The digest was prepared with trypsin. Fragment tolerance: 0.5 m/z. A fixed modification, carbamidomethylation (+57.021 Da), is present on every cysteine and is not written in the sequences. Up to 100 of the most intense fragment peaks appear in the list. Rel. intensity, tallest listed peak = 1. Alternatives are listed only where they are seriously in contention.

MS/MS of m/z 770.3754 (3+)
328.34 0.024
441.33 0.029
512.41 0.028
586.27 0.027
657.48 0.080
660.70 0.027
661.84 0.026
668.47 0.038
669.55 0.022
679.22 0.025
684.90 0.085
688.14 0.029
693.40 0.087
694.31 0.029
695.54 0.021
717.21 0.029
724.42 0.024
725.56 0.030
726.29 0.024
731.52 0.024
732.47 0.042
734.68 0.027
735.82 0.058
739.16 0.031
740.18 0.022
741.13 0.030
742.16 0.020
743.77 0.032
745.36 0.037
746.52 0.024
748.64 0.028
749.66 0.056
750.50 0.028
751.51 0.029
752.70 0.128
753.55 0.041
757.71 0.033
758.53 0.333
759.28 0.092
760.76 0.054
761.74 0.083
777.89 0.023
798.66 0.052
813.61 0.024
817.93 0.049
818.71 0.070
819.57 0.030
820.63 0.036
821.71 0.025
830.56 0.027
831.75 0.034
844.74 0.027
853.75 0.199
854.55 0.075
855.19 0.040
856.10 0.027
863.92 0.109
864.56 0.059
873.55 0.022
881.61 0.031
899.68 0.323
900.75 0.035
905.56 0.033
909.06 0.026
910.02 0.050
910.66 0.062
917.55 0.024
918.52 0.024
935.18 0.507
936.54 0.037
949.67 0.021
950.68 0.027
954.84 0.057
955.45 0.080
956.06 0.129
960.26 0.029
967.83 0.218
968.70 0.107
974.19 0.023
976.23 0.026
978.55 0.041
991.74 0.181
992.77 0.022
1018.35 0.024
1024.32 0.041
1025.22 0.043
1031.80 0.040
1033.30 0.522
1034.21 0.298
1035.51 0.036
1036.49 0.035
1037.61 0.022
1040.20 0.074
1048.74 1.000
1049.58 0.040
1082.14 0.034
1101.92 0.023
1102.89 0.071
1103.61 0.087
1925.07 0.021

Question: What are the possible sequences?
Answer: NVNLAAMDEDYLYHLALDTK
Est. probability: 0.99
Not ruled out: none

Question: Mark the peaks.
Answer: 328.34 [b3+], 441.33 [b4+], 512.41 [b5+], 693.40 [y18-H2O+++], 863.92 [y14++], 899.68 [y15++], 917.55 [b16++], 935.18 [y16++], 974.19 [b17++], 991.74 [y17++], 1048.74 [y18++], 1082.14 [b19++]

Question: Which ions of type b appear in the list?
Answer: b3, b4, b5, b16, b17 and b19.